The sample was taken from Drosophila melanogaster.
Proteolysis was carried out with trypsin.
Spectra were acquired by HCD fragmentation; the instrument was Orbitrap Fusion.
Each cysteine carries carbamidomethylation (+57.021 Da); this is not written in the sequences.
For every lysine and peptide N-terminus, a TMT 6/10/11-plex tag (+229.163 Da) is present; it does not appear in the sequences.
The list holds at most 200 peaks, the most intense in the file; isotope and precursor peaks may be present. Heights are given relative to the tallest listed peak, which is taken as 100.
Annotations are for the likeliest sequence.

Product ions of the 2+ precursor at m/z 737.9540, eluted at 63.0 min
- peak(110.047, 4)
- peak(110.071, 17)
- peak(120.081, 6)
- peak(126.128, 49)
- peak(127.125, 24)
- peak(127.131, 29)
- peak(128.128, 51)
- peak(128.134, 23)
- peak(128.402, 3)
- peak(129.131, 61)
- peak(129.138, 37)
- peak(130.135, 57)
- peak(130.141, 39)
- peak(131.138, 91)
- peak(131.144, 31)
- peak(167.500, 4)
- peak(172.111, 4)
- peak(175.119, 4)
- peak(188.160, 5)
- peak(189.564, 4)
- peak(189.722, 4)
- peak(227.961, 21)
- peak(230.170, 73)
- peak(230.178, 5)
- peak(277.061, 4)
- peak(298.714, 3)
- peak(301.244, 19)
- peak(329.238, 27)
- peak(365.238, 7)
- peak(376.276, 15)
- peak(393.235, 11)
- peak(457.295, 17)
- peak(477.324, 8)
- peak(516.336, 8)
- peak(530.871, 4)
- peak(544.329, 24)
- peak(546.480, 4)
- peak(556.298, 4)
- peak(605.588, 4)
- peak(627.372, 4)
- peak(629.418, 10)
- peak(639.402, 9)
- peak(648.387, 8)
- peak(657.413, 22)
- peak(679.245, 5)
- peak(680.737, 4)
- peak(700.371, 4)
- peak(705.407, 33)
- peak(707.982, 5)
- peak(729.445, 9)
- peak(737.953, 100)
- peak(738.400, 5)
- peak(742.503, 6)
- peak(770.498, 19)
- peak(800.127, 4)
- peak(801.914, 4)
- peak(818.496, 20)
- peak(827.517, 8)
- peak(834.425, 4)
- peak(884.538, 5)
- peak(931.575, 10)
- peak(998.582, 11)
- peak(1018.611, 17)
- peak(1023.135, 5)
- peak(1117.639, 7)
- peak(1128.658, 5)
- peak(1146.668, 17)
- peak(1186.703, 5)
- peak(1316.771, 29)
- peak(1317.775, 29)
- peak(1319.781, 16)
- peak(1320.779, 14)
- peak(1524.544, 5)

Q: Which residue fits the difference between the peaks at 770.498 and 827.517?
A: A difference of 57.019 is observed; it matches glycine (G), residue mass 57.021.

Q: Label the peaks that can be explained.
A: 376.276 = y1+ +K, 477.324 = y2+ +T, 648.387 = y4+ +GN, 705.407 = y5+ +G, 818.496 = y6+ +L, 931.575 = y7+ +L, 1018.611 = y8+ +S, 1146.668 = y9+ +Q, 329.238 = b1+ +V, 457.295 = b2+ +Q, 544.329 = b3+ +S, 657.413 = b4+ +L, 770.498 = b5+ +L, 827.517 = b6+ +G, 884.538 = b7+ +G, 998.582 = b8+ +N, 1128.658 = y9-H2O+, 639.402 = b4-H2O+, 301.244 = a1+, 516.336 = a3+, 629.418 = a4+, 742.503 = a5+, 729.445 = p-NH3++, 737.953 = p++, 230.170 = cleaved tag, 126.128 = reporter, 127.125 = reporter, 127.131 = reporter, 128.128 = reporter, 128.134 = reporter, 129.131 = reporter, 129.138 = reporter, 130.135 = reporter, 130.141 = reporter, 131.138 = reporter, 131.144 = reporter

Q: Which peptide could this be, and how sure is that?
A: VQSLLGGNTK (confident)

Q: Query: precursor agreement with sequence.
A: The calculated value is m/z 737.9533, and the resulting error is +0.9 ppm.